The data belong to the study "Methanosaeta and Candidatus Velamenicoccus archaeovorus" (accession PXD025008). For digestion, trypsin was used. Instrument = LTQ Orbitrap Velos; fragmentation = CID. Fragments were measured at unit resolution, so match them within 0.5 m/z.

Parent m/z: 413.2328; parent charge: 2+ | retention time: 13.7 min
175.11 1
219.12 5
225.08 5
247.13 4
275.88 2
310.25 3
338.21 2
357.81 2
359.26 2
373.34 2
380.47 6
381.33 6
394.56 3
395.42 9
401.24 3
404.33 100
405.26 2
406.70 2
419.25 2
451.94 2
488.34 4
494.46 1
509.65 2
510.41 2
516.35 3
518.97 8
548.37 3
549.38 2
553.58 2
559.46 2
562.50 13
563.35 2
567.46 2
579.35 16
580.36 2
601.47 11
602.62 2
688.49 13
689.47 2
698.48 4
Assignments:
ion	m/z
y1+	175.11
y3+	359.26
y4+	488.34
y5+	601.47
y6+	688.49
b2+	225.08
b3+	338.21
a3+	310.25
parent-H2O++	404.33
y5+ M+1	602.62
y6+ M+1	689.47
Candidates:
1. HSIEIAR (0.50)
2. HSIELAR (0.50)
The I/L forms fit the peaks equally well.